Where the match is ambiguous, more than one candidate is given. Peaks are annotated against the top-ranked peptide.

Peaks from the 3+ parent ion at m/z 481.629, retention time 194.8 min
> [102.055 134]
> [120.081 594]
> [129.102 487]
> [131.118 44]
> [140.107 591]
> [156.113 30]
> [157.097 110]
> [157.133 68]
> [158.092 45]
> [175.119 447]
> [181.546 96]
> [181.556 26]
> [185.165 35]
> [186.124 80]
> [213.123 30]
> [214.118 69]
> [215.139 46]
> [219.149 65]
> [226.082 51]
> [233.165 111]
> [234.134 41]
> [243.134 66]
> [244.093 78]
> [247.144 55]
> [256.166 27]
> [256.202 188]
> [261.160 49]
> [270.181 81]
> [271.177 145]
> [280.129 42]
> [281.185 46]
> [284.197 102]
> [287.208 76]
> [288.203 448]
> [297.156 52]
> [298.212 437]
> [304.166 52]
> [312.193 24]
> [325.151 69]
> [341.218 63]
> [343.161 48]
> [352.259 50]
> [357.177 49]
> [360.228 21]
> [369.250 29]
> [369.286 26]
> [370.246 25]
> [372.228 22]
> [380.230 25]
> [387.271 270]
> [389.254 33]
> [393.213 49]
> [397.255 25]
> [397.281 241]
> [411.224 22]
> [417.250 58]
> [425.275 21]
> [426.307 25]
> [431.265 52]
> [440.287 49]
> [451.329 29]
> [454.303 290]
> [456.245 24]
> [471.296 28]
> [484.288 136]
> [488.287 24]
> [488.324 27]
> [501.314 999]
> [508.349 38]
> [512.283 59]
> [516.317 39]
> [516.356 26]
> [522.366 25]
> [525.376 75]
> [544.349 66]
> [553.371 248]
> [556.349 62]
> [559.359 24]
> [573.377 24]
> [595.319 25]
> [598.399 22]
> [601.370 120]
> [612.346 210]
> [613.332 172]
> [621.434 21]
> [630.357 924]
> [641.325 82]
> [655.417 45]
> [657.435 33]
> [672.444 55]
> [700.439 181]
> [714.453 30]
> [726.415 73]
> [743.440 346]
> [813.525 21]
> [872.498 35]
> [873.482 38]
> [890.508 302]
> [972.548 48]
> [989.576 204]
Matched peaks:
102.055 → imm(E)
120.081 → imm(F)
129.102 → a2
157.097 → b2
158.092 → y1-17
175.119 → y1
186.124 → int(NV-28)
214.118 → int(NV)
215.139 → int(LE-28)
219.149 → int(VF-28)
226.082 → int(EN-18)
233.165 → int(FL-28)
243.134 → int(LE)
244.093 → int(EN)
247.144 → int(VF)
256.202 → int(K[+56.0262]V-28)
261.160 → int(FL)
270.181 → b3
271.177 → y2-17
284.197 → int(K[+56.0262]V)
288.203 → y2
298.212 → int(LK[+56.0262])
325.151 → int(ENV-18)
343.161 → int(ENV)
357.177 → int(LEN)
360.228 → int(VFL)
370.246 → y3-17
372.228 → y6^2
387.271 → y3
397.281 → int(VLK[+56.0262])
426.307 → a4
431.265 → int(K[+56.0262]VF)
454.303 → b4
456.245 → int(LENV)
484.288 → y4-17
501.314 → y4
525.376 → a5
544.349 → int(LK[+56.0262]VF)
553.371 → b5
612.346 → y5-18
613.332 → y5-17
630.357 → y5
672.444 → a6
700.439 → b6
726.415 → y6-17
743.440 → y6
813.525 → b7
872.498 → y7-18
873.482 → y7-17
890.508 → y7
972.548 → y8-17
989.576 → y8
Top hit: GVLK[+56.0262]VFLENVIR
Confidence: 0.90
Could also be: -
Modifications: propionylation on K4; Chemical formula: C68H115N17O17; Share of listed intensity explained: 78%; Backbone bonds with an ion: 10 of 11; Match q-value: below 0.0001; Residues whose order the peaks leave open: G1-V2

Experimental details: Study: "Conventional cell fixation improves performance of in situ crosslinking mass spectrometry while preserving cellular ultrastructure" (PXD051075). The study covers Escherichia coli and Homo sapiens. Proteolysis: trypsin. Spectra were recorded on Orbitrap Eclipse using HCD fragmentation.